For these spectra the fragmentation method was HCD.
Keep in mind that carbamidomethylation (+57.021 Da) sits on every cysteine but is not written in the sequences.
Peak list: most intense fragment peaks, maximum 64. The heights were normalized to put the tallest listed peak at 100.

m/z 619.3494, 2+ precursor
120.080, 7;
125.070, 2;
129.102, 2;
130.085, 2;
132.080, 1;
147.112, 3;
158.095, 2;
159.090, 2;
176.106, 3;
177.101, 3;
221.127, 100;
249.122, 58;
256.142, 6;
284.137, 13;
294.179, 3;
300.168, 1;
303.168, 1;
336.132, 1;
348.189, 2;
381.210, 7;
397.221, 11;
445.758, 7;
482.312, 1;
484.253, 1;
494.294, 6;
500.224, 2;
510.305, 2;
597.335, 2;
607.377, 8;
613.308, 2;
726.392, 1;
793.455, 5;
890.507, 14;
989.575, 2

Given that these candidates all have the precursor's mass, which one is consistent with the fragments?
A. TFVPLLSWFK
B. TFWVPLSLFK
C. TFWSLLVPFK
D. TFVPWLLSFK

Candidate D. The counts of b and y ions that match are 8 for A, 6 for B, 4 for C and 11 for D.

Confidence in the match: secure
Ion assignments: 120.080 (imm F), 129.102 (y1-H2O+), 130.085 (y1-NH3+), 147.112 (y1+), 159.090 (imm W), 221.127 (a2+), 249.122 (b2+), 256.142 (internal PW-CO), 284.137 (internal PW), 294.179 (y2+), 300.168 (internal WL), 348.189 (b3+), 381.210 (y3+), 397.221 (internal PWL), 445.758 (y7++), 494.294 (y4+), 510.305 (internal PWLL), 597.335 (internal PWLLS), 607.377 (y5+), 613.308 (b5-H2O+), 726.392 (b6-H2O+), 793.455 (y6+), 890.507 (y7+), 989.575 (y8+)